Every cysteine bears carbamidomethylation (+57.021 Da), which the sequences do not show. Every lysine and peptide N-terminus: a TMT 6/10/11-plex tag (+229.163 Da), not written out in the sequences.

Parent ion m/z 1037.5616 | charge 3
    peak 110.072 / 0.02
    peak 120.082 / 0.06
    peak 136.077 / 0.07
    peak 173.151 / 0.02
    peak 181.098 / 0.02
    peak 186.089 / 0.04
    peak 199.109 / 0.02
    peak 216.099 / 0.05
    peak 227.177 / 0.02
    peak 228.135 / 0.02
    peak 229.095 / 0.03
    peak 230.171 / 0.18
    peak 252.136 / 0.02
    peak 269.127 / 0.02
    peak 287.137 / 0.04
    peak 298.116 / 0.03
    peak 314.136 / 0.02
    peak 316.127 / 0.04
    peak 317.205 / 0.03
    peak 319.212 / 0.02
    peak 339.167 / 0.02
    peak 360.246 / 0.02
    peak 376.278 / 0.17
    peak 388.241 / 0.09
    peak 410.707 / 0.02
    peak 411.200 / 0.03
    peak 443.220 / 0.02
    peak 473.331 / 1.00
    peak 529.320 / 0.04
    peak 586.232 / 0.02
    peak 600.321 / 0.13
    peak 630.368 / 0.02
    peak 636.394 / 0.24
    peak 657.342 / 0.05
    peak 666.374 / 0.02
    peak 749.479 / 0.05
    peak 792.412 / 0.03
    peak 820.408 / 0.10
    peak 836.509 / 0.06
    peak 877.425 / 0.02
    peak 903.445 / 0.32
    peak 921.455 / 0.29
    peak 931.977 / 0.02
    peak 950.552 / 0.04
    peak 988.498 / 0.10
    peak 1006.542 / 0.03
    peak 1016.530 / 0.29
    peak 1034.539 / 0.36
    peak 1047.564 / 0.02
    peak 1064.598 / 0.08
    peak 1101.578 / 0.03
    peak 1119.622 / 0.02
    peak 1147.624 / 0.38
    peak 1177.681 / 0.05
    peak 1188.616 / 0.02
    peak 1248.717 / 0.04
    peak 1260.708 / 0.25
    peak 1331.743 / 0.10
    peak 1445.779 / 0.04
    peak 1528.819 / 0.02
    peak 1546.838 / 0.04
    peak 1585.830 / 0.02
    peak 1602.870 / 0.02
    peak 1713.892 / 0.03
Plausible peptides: {"SAPDGYTLLLANTGQMAINNSLYPK": "firm, 99%"}
PTMs: only the fixed ones; Intensity explained: 89%; Taxon: Cupriavidus necator; Order not shown by the fragments: P3-D4, G14-M16
Interpreted peaks:
136.08 imm(Y)
186.09 internal AN
216.10 internal NT
227.18 internal LL
228.14 internal IN
229.10 internal NN
230.17 tag ion
269.13 internal ANT-H2O
287.14 internal ANT
298.12 internal NNS-H2O
316.13 internal NNS
317.21 b1
360.25 a2
376.28 y1
388.24 b2
473.33 y2
600.32 b4
636.39 y3
657.34 b5
749.48 y4
792.41 a6
820.41 b6
836.51 y5
903.45 b7-H2O
921.46 b7
950.55 y6
1006.54 a8
1016.53 b8-H2O
1034.54 b8
1047.56 y7-NH3
1064.60 y7
1119.62 a9
1147.62 b9
1177.68 y8
1248.72 y9
1260.71 b10
1331.74 b11
1445.78 b12
1528.82 b13-H2O
1546.84 b13
1713.89 b15-H2O

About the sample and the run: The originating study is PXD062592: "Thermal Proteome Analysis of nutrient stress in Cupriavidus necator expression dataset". The sample was sourced from Cupriavidus necator H16. Sample conditions: strain: H16; material: cells. Peptides were generated by digestion with trypsin. The data come from Q Exactive. These are deconvoluted peaks, so an ion of higher charge, the precursor included, can appear at its 1+ m/z.